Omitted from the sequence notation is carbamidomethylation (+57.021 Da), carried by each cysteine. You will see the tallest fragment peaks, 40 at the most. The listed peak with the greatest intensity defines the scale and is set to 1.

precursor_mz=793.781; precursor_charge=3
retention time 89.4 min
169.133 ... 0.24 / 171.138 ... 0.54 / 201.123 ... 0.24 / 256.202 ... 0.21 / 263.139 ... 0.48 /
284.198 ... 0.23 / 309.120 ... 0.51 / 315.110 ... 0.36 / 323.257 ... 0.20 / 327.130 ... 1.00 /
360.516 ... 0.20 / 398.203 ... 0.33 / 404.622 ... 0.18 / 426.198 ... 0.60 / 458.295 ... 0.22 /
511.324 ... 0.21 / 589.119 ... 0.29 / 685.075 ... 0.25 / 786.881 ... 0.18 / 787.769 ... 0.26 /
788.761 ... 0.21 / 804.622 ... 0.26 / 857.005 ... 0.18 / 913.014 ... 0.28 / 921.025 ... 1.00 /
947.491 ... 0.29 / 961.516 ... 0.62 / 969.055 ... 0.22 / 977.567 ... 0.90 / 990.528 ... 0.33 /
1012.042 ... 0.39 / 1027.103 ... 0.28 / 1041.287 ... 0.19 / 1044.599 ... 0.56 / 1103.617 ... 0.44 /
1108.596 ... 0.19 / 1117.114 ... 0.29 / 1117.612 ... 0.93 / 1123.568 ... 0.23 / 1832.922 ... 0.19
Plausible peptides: {"[-17.0265]-QSQVIEAVREVITLTRDTPIK": 0.90}
PTMs: cyclisation to pyroglutamate on the N-terminus
Bond coverage: 8 of 20
Ion assignments: 309.12 -> b3-H2O | 327.13 -> b3 | 398.20 -> a4 | 426.20 -> b4 | 458.30 -> y4 | 685.08 -> y18+++ | 787.77 -> p-H2O+++ | 921.03 -> y16++ | 961.52 -> b17++ | 969.06 -> y17-NH3++ | 977.57 -> y17++ | 1012.04 -> b18++ | 1027.10 -> y18++ | 1044.60 -> y9 | 1108.60 -> b20-NH3++ | 1117.11 -> b20++ | 1123.57 -> b10

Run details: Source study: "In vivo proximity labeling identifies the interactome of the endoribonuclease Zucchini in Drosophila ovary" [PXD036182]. Material from Drosophila melanogaster was analysed. Experimental condition: material: ovary; extract: streptavidin-enriched biotinylated peptides. The enzyme used for digestion was trypsin. Which instrument and fragmentation? Orbitrap Eclipse and HCD.